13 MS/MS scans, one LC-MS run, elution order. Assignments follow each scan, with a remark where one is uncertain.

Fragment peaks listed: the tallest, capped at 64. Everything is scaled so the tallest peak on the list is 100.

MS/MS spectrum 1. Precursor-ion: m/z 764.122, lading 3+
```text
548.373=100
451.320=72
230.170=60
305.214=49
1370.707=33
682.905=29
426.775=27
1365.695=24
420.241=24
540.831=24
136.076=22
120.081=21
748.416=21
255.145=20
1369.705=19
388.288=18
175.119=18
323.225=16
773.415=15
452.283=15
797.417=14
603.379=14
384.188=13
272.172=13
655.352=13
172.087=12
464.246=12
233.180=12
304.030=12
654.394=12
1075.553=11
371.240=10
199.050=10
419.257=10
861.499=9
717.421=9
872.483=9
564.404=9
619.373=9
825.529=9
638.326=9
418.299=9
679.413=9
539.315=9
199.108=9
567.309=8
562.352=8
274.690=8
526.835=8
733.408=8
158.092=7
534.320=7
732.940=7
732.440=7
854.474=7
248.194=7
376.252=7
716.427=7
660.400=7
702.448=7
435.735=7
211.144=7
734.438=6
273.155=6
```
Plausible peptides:
  [TMTpro]-K[TMTpro]DVEINGVFMPK[TMTpro] at M+1 (prob. 0.98)
Calculated mass: 2288.3384 Da
Assigned peaks: immonium F 120.08; y2(2+) 274.69; cleaved tag 305.21; b2(2+) 426.78; y1 451.32; b4(2+) 540.83; y2 548.37; b6(2+) 654.39; y3 679.41; b7(2+) 682.91; b8(2+) 732.44; b8(2+) iso1 732.94

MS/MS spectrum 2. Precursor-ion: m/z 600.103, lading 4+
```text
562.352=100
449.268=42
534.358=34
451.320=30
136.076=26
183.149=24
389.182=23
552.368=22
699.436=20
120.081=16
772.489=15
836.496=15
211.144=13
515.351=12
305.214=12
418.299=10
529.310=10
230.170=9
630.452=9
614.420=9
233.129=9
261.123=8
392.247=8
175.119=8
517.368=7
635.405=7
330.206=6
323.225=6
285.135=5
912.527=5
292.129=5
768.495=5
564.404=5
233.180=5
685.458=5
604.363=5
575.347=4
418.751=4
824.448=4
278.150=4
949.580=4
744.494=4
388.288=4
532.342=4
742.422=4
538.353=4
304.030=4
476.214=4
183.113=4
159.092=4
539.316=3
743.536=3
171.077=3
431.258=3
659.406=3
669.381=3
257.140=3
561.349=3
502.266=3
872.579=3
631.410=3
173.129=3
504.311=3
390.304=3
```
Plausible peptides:
  [TMTpro]-SGIPIVTSPYQIHFTK[TMTpro] at M+1 (prob. 0.99)
Calculated mass: 2395.3761 Da
Assigned peaks: immonium F 120.08; immonium Y 136.08; internal IP-28 183.15; internal IP 211.14; internal PY-28 233.13; internal HF-28 257.14; internal PY 261.12; internal HF 285.14; internal YQ 292.13; cleaved tag 305.21; internal PYQ 389.18; b1 392.25; y4(2+) 418.75; b2-18 431.26; b2 449.27; y1 451.32; internal SPYQ 476.21; internal PYQI 502.27; a3 534.36; y2 552.37; b3 562.35; a4 631.41; b4 659.41; y8(2+) 669.38; y3 699.44; a5 744.49; b5 772.49; y4 836.50; y5 949.58

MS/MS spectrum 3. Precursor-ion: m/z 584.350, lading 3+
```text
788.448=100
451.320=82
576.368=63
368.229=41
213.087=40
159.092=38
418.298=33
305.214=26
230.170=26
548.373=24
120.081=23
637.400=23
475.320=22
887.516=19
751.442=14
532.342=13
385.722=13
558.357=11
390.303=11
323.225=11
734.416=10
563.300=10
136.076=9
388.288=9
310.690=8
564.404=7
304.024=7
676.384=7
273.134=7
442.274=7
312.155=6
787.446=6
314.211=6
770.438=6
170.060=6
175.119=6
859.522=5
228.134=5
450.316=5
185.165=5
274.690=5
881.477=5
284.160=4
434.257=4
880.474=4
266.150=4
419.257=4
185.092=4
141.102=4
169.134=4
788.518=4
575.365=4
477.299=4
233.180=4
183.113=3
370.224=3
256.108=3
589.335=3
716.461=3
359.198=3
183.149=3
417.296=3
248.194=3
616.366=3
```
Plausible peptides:
  [TMTpro]-LGTPDVINWK[TMTpro] (prob. 0.99)
Calculated mass: 1750.0275 Da; Peptide ends: one end was not made by the enzyme
Assigned peaks: immonium W 159.09; internal PD-28 185.09; internal PD 213.09; internal IN 228.13; cleaved tag 305.21; y2-17(2+) 310.69; internal PDV 312.16; a1 390.30; b1 418.30; y1 451.32; b2 475.32; a3 548.37; b3-18 558.36; b3 576.37; y2 637.40; y3-17 734.42; y3 751.44; b5-18 770.44; b5 788.45; a6 859.52; b6 887.52

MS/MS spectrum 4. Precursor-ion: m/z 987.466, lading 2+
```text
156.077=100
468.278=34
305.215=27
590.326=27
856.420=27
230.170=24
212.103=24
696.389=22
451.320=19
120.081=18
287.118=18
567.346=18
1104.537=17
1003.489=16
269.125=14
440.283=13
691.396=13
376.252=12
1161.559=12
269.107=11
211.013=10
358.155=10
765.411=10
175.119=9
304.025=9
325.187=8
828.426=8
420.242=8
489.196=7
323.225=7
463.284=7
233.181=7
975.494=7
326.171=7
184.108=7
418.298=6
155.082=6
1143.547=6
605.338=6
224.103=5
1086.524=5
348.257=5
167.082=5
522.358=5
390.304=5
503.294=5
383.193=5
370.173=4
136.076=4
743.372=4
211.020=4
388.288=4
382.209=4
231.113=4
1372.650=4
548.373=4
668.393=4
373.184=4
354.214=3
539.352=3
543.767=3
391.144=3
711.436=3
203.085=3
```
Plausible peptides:
  [TMTpro]-YVEC[Carbamidomethyl]FTGPNIMAMH (prob. 0.99)
Calculated mass: 1972.9170 Da; Peptide ends: one end was not made by the enzyme
Assigned peaks: immonium F 120.08; immonium Y 136.08; internal GP 155.08; y1 156.08; internal PN-28 184.11; internal MA 203.09; internal PN 212.10; y2-18 269.11; internal GPN 269.13; y2 287.12; cleaved tag 305.22; internal PNI 325.19; y3 358.16; internal TGPN 370.17; internal GPNI 382.21; a1 440.28; b1 468.28; y4 489.20; a2 539.35; b2 567.35; a3 668.39; b3 696.39; a4 828.43; b4 856.42; a5 975.49; b5 1003.49; b6-18 1086.52; b6 1104.54; b7-18 1143.55; b7 1161.56; b9 1372.65

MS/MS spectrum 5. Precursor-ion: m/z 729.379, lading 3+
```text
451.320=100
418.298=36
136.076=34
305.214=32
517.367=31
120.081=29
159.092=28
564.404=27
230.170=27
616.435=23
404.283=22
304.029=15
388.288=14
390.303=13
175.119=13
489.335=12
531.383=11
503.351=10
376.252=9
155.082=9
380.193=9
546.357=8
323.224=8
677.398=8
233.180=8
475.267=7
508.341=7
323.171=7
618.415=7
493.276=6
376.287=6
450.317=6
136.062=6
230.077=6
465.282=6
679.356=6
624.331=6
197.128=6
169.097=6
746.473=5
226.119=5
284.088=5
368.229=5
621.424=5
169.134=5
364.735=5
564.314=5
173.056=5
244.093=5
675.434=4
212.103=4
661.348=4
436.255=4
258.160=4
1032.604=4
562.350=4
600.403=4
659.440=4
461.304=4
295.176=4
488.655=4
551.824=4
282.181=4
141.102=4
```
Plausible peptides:
  GPGPALWWVNDQGDEIK[TMTpro] (prob. 0.99)
Calculated mass: 2185.1129 Da
Assigned peaks: b2 155.08; immonium W 159.09; b3 212.10; internal GPA 226.12; internal PAL 282.18; cleaved tag 305.21; internal PGPA 323.17; b5 380.19; internal PGPAL 436.26; y1 451.32; a6 465.28; b6-18 475.27; b6 493.28; y2 564.40; y9(2+) 661.35; y3-18 675.43; b7 679.36

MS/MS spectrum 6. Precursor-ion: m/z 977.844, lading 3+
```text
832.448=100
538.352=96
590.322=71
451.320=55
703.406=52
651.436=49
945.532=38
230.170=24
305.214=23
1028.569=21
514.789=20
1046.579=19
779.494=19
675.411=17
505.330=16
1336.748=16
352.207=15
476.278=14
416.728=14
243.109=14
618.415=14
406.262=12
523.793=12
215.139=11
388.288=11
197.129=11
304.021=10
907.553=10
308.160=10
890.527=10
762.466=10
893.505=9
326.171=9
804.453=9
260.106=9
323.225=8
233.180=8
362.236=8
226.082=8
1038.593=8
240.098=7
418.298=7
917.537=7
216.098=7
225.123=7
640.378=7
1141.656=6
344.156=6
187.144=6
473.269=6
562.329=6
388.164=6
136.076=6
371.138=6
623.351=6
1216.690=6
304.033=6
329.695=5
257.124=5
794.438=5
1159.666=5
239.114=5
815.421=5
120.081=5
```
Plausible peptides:
  [TMTpro]-GNNIEITLGSDMTNQMQQLSK[TMTpro] at M+1 (prob. 0.70)
  [TMTpro]-GNNIEITLGSDMTN[Deamidated]QMQQLSK[TMTpro] (prob. 0.25)
  [TMTpro]-GNNIEITLGSDMTNQ[Deamidated]MQQLSK[TMTpro] (prob. 0.05)
The extra dalton could be deamidation or an isotope peak.
Assigned peaks for the leading candidate: internal IT-28 187.14; internal IT-18 197.13; internal IT 215.14; internal TN 216.10; internal NQ 243.11; internal QQ 257.12; internal QM 260.11; cleaved tag 305.21; internal TNQ 344.16; b1 362.24; internal QMQ 388.16; y1 451.32; b2 476.28; y2 538.35; a3 562.33; b3 590.32; y3 651.44; a4 675.41; b4 703.41; y4-17 762.47; y4 779.49; a5 804.45; b5-17 815.42; b5 832.45; y5-17 890.53; y5 907.55; a6 917.54; b6 945.53; b7-18 1028.57; y6 1038.59; b7 1046.58; b8-18 1141.66; b8 1159.67; b9 1216.69

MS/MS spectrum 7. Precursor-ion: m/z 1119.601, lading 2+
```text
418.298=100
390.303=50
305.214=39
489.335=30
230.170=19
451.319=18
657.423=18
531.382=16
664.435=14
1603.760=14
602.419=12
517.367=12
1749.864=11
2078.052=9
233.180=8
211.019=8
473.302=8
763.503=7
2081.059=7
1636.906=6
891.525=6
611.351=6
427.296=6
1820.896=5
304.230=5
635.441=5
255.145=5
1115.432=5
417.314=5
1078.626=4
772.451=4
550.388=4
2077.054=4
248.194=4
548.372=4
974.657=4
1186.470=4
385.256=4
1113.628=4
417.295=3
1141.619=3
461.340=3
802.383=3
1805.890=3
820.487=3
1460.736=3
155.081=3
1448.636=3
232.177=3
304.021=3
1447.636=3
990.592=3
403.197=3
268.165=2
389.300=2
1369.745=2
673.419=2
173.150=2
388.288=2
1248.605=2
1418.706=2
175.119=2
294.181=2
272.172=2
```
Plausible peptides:
  [TMTpro]-IAPSFAVESMEDALK[TMTpro] with a sodium ion in place of a proton (+21.982 Da); the site is not settled (prob. 0.90)
Assigned peaks: cleaved tag 305.21; a1 390.30; internal APSF 403.20; b1 418.30; y1 451.32; a2 461.34; b2 489.34; y3 635.44; b4 673.42; y4 772.45; b5 820.49; b6 891.53; b7 990.59; y8 1248.61; y10 1418.71; b12 1603.76; y13 1749.86; y14 1820.90

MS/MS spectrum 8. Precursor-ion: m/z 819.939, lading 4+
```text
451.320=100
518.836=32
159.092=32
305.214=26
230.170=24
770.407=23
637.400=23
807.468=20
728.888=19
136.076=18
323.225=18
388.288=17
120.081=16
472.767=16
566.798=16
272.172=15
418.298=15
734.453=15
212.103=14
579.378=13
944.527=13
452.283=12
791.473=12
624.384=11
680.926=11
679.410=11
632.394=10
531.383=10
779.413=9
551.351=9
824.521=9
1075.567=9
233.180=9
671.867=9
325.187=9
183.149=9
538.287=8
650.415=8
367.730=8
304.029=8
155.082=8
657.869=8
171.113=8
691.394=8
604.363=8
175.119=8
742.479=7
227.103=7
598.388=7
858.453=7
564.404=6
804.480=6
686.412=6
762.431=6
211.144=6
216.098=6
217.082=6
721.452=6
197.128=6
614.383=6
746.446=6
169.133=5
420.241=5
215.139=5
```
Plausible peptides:
  [TMTpro]-FVQQHMGPLNTWIGLTDQNGPWK[TMTpro] at M+1 (prob. 0.95)
Calculated mass: 3274.7207 Da
Assigned peaks: immonium F 120.08; internal GP 155.08; immonium W 159.09; internal IG 171.11; internal PL-28 183.15; internal LT-18 197.13; internal PL 211.14; internal LT 215.14; internal NT 216.10; internal TD 217.08; cleaved tag 305.21; internal PLN 325.19; y3(2+) 367.73; y1 451.32; b1 452.28; b5(2+) 472.77; b6(2+) 538.29; b2 551.35; b7(2+) 566.80; y2 637.40; b9(2+) 671.87; b3 679.41; b10(2+) 728.89; y3 734.45; b11-18(2+) 770.41; b11(2+) 779.41; y4 791.47; b4 807.47; b5 944.53; b6 1075.57

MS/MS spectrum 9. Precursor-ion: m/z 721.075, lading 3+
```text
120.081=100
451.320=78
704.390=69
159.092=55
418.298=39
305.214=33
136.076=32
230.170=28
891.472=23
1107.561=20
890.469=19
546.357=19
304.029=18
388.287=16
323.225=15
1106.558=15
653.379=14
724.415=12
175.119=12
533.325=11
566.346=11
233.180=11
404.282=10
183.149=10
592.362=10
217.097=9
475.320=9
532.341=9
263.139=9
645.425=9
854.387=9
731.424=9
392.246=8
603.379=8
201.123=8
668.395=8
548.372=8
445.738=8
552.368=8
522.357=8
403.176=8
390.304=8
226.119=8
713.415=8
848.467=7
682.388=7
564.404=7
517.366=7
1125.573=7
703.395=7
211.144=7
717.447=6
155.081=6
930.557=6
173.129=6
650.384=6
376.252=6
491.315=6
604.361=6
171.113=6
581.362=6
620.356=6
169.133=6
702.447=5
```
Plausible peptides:
  [TMTpro]-LNGDWFSIVVASDK[TMTpro] at M+2 (prob. 0.99)
Calculated mass: 2158.1920 Da
Assigned peaks: immonium F 120.08; immonium W 159.09; internal VA 171.11; internal SI-28 173.13; internal SI 201.12; cleaved tag 305.21; a1 390.30; b1 418.30; y1 451.32; b2 532.34; y2 566.35; y3 653.38; b4 704.39; y4 724.42; b5 890.47; b5 iso1 891.47; b7-18 1106.56; b7-18 iso1 1107.56

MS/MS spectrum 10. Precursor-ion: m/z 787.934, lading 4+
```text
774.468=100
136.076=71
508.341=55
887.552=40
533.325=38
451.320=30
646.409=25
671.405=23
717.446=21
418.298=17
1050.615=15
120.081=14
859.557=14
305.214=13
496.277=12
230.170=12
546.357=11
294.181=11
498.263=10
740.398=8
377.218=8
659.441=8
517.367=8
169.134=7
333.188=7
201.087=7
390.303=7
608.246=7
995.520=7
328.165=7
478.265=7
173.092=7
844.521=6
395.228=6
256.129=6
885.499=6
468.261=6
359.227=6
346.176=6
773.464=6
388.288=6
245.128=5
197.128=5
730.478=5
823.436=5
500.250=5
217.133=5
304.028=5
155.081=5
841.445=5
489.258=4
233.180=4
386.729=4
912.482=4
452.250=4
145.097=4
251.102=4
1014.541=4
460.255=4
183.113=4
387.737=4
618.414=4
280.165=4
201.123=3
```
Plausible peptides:
  [TMTpro]-IDIAGIYPPVTTPFTATAEVDYGK[TMTpro] at M+1 (prob. 0.99)
Calculated mass: 3146.7037 Da
Assigned peaks: immonium F 120.08; immonium Y 136.08; internal TA-28 145.10; internal TA-18 155.08; internal PV-28 169.13; internal TA 173.09; internal VT-18 183.11; internal PV 197.13; internal AE 201.09; internal VT 201.12; internal PF-28 217.13; internal PF 245.13; internal PPV 294.18; cleaved tag 305.21; internal TPF-18 328.17; internal TPF 346.18; a1 390.30; internal PPVT 395.23; b1 418.30; y1 451.32; internal PPVTT 496.28; y2 508.34; b2 533.33; a3 618.41; b3 646.41; y3 671.41; b4 717.45; b5 774.47; a6 859.56; y5 885.50; b6 887.55; y6 1014.54; b7 1050.62

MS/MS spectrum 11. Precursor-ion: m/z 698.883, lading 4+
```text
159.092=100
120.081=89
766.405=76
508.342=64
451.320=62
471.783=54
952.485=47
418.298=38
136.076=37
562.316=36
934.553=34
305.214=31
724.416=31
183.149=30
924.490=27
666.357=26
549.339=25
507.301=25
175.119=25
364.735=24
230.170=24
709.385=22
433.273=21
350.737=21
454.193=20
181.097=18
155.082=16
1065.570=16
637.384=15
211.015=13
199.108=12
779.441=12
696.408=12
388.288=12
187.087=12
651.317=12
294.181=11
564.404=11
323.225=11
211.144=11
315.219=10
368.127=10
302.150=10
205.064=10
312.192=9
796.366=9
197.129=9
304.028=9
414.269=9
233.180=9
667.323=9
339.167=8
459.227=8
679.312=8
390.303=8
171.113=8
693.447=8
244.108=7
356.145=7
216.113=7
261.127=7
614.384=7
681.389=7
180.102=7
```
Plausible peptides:
  [TMTpro]-QEFGWIIPTLM[Oxidation]GYPLSEGK[TMTpro] at M+2 (prob. 0.99)
Calculated mass: 2789.4959 Da
Assigned peaks: immonium F 120.08; immonium Y 136.08; immonium W 159.09; internal PT-28 171.11; internal PT-18 181.10; internal IP-28 183.15; internal PT 199.11; internal M[Oxidation]G 205.06; internal IP 211.14; internal GW-28 216.11; internal GW 244.11; internal LM[Oxidation] 261.13; internal IPT-18 294.18; cleaved tag 305.21; internal IPT 312.19; internal M[Oxidation]GY 368.13; b1 433.27; y1 451.32; internal PTLM[Oxidation] 459.23; y2 508.34; b2 562.32; y3 637.38; internal PTLM[Oxidation]GY 679.31; a3 681.39; b3 709.39; y4 724.42; b4 766.41; a5 924.49; y6 934.55; b5 952.49; b6 1065.57

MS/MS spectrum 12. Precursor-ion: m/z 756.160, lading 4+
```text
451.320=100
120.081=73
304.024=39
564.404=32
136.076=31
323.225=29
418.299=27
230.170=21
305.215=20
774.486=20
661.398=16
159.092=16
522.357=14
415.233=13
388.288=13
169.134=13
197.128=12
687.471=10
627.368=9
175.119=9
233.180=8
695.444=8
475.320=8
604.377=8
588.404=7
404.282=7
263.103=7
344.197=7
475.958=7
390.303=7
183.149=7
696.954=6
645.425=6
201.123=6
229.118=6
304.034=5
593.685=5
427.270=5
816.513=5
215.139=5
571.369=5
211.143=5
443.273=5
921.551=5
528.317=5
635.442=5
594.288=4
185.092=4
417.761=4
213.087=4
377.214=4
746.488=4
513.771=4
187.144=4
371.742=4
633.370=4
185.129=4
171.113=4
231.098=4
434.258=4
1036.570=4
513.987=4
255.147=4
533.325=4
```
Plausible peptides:
  [TMTpro]-IWGLFDGQTPVFAIMDTEMIK[TMTpro] at M+1 (prob. 0.90)
Calculated mass: 3019.6048 Da
Assigned peaks: immonium F 120.08; immonium W 159.09; internal PV-28 169.13; internal GL 171.11; internal AI 185.13; internal PV 197.13; internal TE-18 213.09; internal TE 231.10; internal FD 263.10; cleaved tag 305.22; internal PVF 344.20; a1 390.30; internal PVFA 415.23; b1 418.30; y1 451.32; internal PVFAI 528.32; y2 564.40; b2 604.38; b3 661.40; y3 695.44; a4 746.49; b4 774.49; b5 921.55; b6 1036.57

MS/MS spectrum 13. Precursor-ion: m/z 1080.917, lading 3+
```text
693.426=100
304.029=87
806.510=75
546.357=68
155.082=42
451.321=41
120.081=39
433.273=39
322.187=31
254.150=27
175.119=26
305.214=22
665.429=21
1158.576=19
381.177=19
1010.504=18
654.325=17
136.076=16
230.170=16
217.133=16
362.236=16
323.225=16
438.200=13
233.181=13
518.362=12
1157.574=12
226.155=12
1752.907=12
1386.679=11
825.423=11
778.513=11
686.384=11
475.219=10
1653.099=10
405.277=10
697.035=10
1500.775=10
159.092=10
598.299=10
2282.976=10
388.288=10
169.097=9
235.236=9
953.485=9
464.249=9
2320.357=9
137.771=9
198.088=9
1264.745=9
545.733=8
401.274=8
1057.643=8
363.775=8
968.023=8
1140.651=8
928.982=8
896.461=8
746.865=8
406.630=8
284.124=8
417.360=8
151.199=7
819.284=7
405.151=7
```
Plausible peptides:
  [TMTpro]-GALFLPPGEGPFPGVIDLFGGAGGLFEFR at M+2 (prob. 0.99)
Calculated mass: 3237.7187 Da
Assigned peaks: immonium F 120.08; internal PG 155.08; y1 175.12; internal PGV 254.15; internal PGE 284.12; cleaved tag 305.21; y2 322.19; b1 362.24; internal PPGE 381.18; a2 405.28; b2 433.27; internal PPGEG 438.20; a3 518.36; b3 546.36; y4 598.30; a4 665.43; b4 693.43; a5 778.51; b5 806.51; y7 825.42; y8 896.46; y9 953.49; y10 1010.50; b8 1057.64; y11 1157.57; y11 iso1 1158.58

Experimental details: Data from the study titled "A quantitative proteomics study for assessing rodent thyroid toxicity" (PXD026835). Species: Rattus norvegicus. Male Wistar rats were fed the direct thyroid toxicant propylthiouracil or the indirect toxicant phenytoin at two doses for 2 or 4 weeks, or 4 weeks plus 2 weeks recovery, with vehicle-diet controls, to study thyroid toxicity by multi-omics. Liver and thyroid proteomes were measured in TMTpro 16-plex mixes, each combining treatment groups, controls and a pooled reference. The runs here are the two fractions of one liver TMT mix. Recorded for this sample: strain: Wistar (RjHan:WI), male; material: liver; fraction: 1. The proteins were cleaved with trypsin. Acquisition details: instrument Q Exactive HF, fragmentation HCD.